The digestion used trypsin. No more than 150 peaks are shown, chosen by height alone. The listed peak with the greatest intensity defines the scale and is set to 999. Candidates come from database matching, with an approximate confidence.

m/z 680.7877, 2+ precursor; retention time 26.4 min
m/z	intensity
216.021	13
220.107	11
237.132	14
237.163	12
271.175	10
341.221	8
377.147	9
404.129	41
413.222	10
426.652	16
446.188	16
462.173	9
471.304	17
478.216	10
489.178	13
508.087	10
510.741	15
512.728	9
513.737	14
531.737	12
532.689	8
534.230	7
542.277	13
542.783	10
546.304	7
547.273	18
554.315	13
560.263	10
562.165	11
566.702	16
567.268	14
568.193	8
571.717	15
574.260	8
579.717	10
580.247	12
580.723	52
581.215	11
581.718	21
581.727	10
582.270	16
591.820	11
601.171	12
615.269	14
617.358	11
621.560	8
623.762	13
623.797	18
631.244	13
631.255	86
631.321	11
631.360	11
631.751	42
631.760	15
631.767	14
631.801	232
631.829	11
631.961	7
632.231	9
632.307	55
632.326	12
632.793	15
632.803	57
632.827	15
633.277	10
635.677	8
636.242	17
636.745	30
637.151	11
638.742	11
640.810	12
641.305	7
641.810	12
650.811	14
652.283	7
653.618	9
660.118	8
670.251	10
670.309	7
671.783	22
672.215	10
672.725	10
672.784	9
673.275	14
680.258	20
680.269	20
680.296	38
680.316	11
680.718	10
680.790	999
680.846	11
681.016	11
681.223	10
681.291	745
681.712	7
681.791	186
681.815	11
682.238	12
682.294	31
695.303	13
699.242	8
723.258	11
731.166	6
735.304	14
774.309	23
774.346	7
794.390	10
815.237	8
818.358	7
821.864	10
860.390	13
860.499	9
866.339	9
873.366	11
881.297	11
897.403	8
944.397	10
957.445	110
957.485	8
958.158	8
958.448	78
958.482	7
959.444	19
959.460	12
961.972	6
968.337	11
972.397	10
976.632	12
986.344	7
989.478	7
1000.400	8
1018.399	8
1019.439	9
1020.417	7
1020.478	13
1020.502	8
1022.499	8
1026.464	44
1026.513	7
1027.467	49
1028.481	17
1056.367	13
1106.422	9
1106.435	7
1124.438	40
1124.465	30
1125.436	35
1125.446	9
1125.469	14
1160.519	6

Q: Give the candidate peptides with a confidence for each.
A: VHS[Phospho]PY[Phospho]EISIR 98%

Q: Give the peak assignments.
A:
- y5, 617.358
- y6, 860.390
- y7, 957.445
- y8, 1124.438
- y9^2, 631.255
- b2, 237.132
- b3, 404.129
- b7, 986.344
- y2-NH3, 271.175
- y8-H3PO4, 1026.464
- y8-H2O, 1106.422
- y8-H3PO4^2, 513.737
- y9-H3PO4^2, 582.270
- b7-H2O, 968.337
- precursor-H3PO4^2, 631.801
- precursor-H2O^2, 671.783
- precursor^2, 680.790
- int(S[Phospho]PY[Phospho]), 508.087
- y9^2 M+1, 631.751
- y7 M+1, 958.448
- y7 M+2, 959.444
- y7 M+2, 959.460
- y8-H3PO4 M+1, 1027.467
- y8 M+1, 1125.436
- y8 M+1, 1125.446

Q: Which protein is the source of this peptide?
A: Synaptosomal-associated protein 47 (SNAP47, Q5SQN1), residues 305 to 314.

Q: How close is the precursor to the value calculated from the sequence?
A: The m/z calculates to 680.7885, so the error is -1.2 ppm.

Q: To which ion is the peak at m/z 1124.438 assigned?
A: The peak at m/z 1124.438 is y8: the last 8 residues (SPYEISIR), charge 1+.

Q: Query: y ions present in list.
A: y5, y6, y7, y8 and y9.